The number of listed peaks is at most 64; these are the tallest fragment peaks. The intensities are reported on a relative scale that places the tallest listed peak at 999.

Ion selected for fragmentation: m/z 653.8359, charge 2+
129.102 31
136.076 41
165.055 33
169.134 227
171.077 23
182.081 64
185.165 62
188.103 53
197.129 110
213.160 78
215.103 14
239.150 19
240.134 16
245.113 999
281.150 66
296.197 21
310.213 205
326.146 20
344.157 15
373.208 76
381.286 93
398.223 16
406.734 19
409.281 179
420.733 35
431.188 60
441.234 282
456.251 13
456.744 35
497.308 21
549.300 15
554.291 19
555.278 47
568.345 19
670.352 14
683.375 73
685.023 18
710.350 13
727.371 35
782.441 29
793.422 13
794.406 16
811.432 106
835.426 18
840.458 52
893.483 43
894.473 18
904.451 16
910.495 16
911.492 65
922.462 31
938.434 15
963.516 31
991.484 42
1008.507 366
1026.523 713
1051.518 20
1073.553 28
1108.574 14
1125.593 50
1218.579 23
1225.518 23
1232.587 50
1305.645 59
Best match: NTQKPTGIADVY
Certainty: 0.99
Not ruled out: -
Mods: none
Chemical formula: C57H91N15O20
Calculated mass: 1305.6565 Da
Precursor error: +0.6 ppm
Share of listed intensity explained: 36%
Backbone bonds with an ion: 8 of 11
Neutral mass: 1305.657 Da
Stretches of unproven order: N1-Q3, P5-T6
Ions assigned: 1026.52 [b10] | 1008.51 [b10-H2O] | 281.15 [y2] | 911.49 [b9] | 182.08 [y1] | 188.10 [a2] | 840.46 [b8] | 1125.59 [b11] | 555.28 [int PTGIAD] | 893.48 [b9-H2O] | 136.08 [Y immonium] | 727.37 [b7] | 420.73 [b8^2] | 963.52 [y9] | 326.15 [b3-H2O] | 554.29 [b11-H2O^2] | 894.47 [b9-NH3] | 835.43 [y8] | 344.16 [b3] | 1108.57 [b11-NH3] | 670.35 [b6] | 456.25 [b9^2] | 710.35 [b7-NH3]

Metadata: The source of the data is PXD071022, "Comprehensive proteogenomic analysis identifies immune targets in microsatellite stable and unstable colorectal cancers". The origin of the sample is Homo sapiens. Sample details: material: primary tumor tissue (rectum); clinical group: rectum adenocarcinoma; extract: HLA class I peptides (W6/32 immunoprecipitation). The peptides were measured without protease digestion. The spectra were recorded on Orbitrap Ascend.